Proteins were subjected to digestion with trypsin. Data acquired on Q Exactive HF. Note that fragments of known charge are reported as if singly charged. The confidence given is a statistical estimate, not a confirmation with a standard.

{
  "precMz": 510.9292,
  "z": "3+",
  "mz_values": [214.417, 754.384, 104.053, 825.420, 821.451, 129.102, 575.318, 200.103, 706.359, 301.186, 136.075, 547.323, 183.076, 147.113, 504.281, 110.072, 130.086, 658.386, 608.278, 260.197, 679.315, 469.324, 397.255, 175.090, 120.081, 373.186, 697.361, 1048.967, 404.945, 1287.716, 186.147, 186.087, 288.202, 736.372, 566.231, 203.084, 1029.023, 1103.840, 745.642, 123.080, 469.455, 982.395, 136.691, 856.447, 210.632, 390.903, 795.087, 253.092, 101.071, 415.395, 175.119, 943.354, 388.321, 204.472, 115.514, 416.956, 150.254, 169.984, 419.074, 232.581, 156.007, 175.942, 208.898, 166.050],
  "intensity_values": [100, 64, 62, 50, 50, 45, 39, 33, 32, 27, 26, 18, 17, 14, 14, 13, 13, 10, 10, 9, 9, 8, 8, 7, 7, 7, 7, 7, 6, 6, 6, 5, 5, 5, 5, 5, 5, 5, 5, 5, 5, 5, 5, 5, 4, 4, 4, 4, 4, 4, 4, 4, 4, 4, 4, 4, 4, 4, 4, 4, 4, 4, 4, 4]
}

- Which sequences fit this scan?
  KFDIAMAGGQDHLK
Certainty: near certain

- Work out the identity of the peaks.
  147.113 -> y(1), 260.197 -> y(2), 397.255 -> y(3), 697.361 -> y(6), 754.384 -> y(7), 825.420 -> y(8), 504.281 -> b(4), 575.318 -> b(5), 706.359 -> b(6), 129.102 -> y(1)-H2O, 130.086 -> y(1)-NH3, 736.372 -> y(7)-H2O, 373.186 -> b(3)-H2O, 547.323 -> a(5), 186.087 -> int AGG, 101.071 -> immonium Q, 104.053 -> immonium M, 110.072 -> immonium H, 120.081 -> immonium F